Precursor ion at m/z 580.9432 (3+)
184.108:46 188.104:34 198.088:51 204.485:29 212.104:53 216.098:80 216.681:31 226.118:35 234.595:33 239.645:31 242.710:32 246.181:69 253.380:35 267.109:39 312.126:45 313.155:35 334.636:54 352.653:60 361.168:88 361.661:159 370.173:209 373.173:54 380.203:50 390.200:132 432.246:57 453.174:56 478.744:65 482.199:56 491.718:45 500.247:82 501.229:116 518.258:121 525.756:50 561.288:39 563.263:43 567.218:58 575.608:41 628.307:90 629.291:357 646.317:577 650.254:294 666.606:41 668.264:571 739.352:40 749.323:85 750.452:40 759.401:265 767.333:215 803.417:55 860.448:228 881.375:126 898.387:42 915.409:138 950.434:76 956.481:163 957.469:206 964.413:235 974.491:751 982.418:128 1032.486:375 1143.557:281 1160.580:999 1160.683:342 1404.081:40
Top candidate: GEHENTVNTLQQNEK (confident, 99%)
Mods: none
Theoretical neutral mass: 1739.8075 Da
Precursor mass error: +0.2 ppm
Bond coverage: 9 of 14
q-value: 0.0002
From protein: Kinetochore protein SLK19 (SLK19, Q08581)
Position in protein: 413-427
Organism: Saccharomyces cerevisiae
Explained peaks:
| m/z | ion |
|---|---|
| 188.104 | internal-NT-CO |
| 198.088 | internal-NT-H2O |
| 216.098 | internal-NT |
| 267.109 | internal-EH |
| 334.636 | b6++ |
| 373.173 | y3-NH3 |
| 380.203 | y6++ |
| 390.200 | y3 |
| 453.174 | b4 |
| 478.744 | y8-H2O++ |
| 482.199 | internal-HENT |
| 491.718 | b9++ |
| 500.247 | y4-H2O |
| 501.229 | y4-NH3 |
| 518.258 | y4 |
| 567.218 | b5 |
| 628.307 | y5-H2O |
| 629.291 | y5-NH3 |
| 646.317 | y5 |
| 650.254 | b6-H2O |
| 668.264 | b6 |
| 749.323 | b7-H2O |
| 759.401 | y6 |
| 767.333 | b7 |
| 860.448 | y7 |
| 881.375 | b8 |
| 956.481 | y8-H2O |
| 957.469 | y8-NH3 |
| 964.413 | b9-H2O |
| 974.491 | y8 |
| 982.418 | b9 |

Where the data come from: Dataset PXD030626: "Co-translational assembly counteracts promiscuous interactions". Species of origin: Saccharomyces cerevisiae. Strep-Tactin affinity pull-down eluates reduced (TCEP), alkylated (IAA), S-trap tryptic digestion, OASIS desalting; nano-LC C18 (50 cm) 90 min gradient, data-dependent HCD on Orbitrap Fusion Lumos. Experimental condition: material: affinity pull-down eluate. The peptides come from proteins digested with trypsin. These spectra were measured on Orbitrap Fusion Lumos. Processing: isotope clusters collapsed and converted to charge 1; other peaks left as measured.